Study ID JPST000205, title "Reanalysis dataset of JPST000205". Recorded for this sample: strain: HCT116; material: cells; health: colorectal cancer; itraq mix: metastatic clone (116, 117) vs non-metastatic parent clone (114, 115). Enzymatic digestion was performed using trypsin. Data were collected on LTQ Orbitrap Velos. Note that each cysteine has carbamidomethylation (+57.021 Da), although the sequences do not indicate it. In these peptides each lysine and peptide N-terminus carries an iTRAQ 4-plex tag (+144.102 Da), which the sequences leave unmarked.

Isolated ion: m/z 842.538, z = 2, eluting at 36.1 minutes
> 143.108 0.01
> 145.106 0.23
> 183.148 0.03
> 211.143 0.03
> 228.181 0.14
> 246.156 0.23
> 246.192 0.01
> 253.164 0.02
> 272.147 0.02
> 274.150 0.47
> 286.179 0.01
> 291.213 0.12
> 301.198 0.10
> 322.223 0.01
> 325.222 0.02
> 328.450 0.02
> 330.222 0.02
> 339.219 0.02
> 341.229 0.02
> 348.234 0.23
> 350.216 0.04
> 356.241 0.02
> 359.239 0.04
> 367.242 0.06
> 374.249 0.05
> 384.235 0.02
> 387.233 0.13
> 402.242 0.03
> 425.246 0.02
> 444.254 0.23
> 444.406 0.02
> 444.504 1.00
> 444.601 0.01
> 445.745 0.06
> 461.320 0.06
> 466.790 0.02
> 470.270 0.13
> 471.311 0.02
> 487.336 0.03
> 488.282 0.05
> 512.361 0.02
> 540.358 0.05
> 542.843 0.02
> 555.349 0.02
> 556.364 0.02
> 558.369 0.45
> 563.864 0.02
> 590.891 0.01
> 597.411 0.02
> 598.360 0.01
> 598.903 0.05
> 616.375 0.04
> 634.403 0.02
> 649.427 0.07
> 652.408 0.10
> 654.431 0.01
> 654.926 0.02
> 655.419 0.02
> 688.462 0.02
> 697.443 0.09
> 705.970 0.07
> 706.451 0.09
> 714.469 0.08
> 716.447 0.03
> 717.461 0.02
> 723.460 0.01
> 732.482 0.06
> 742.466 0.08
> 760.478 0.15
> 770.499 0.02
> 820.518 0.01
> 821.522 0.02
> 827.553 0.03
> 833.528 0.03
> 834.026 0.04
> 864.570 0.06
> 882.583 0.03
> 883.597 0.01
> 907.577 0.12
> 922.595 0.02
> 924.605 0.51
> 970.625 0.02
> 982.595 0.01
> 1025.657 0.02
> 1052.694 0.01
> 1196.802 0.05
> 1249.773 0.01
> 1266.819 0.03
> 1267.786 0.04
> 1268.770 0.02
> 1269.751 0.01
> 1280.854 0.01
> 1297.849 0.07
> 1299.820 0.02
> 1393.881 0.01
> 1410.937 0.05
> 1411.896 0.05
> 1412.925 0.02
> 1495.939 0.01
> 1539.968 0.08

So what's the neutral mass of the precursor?
1683.061 Da, calculated as (m/z − 1.00728) × 2.

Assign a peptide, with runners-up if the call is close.
EITKPLRPLGK
Conf.: near certain, 99%
Could also be: n/a

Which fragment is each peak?
internal-PL-CO 183.148, internal-PL 211.143, a1 246.156, b1 274.150, y1 291.213, y2-H2O 330.222, y2 348.234, internal-TK-H2O 356.241, a2 359.239, internal-PLR 367.242, internal-TK 374.249, b2 387.233, y3 461.320, b3-H2O 470.270, internal-ITK 487.336, b3 488.282, y4-H2O 540.358, b7-NH3(2+) 555.349, y4 558.369, b7(2+) 563.864, y8(2+) 598.903, internal-PLRPLG 634.403, y9(2+) 649.427, b10(2+) 697.443, y10(2+) 705.970, y5 714.469, a4 732.482, b4-H2O 742.466, b4 760.478, y6 827.553, prec-H2O(2+) 833.528, prec-NH3(2+) 834.026, y7-NH3 907.577, y7 924.605, y8 1196.802, y9 1297.849, b10 1393.881, y10 1410.937

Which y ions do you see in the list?
y1, y2, y3, y4, y5, y6, y7, y8, y9 and y10.